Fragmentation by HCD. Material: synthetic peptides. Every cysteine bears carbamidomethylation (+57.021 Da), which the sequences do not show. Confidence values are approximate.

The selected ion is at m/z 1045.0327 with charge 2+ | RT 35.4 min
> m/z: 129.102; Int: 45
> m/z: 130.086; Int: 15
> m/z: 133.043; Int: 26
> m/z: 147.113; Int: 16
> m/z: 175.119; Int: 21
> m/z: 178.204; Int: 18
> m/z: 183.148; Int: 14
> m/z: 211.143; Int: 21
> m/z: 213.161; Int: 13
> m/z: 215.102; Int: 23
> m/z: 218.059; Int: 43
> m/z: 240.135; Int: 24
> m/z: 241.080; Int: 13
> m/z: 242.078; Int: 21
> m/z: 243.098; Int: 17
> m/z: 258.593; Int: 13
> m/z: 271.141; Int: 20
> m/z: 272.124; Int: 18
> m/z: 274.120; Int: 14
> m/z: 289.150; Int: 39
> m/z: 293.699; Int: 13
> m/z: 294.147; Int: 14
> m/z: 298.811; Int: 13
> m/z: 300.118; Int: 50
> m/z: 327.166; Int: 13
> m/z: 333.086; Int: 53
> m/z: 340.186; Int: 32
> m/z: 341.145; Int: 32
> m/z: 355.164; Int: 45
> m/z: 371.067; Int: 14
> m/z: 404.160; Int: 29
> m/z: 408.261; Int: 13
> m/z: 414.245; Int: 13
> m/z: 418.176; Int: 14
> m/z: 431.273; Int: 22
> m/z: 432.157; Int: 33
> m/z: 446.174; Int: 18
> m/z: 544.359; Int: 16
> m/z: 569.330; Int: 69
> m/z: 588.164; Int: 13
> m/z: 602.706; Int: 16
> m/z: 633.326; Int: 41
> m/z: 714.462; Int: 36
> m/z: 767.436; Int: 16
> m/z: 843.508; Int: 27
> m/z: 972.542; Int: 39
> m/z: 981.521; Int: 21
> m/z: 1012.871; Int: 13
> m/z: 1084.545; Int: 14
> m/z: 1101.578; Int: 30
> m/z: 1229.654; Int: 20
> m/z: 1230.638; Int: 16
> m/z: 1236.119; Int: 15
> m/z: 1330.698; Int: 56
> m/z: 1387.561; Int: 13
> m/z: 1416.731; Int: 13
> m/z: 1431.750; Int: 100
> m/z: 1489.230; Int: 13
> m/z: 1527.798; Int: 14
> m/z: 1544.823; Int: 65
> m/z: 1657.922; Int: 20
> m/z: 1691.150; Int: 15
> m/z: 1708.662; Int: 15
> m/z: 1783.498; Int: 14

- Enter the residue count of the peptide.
  The peptide has 18 residues.

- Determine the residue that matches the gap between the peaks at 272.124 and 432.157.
  The spacing of 160.033 matches cysteine (C) with carbamidomethylation, whose residue mass is 160.031.

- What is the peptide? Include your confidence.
  VDGCILTTQEEEAVIRQK
Conf.: 99%
Competing matches: none found

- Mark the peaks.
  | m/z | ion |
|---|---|
| 147.113 | y1 |
| 431.273 | y3 |
| 544.359 | y4 |
| 714.462 | y6 |
| 843.508 | y7 |
| 972.542 | y8 |
| 1101.578 | y9 |
| 1229.654 | y10 |
| 1330.698 | y11 |
| 1431.750 | y12 |
| 1544.823 | y13 |
| 1657.922 | y14 |
| 215.102 | b2 |
| 272.124 | b3 |
| 432.157 | b4 |
| 129.102 | y1-18 |
| 130.086 | y1-17 |
| 414.245 | y3-17 |
| 1084.545 | y9-17 |
| 1527.798 | y13-17 |
| 404.160 | a4 |
| 333.086 | internal DGC |
| 446.174 | internal DGCI |
| 133.043 | immonium C(cam) |

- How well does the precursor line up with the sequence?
  Calculation gives m/z 1045.0333, hence an error of -0.6 ppm.

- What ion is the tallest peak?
  Ion y12 is the peak at m/z 1431.750: the last 12 residues (TTQEEEAVIRQK), charge 1+.

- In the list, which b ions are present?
  b2, b3 and b4.

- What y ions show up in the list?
  y1, y3, y4, y6, y7, y8, y9, y10, y11, y12, y13 and y14.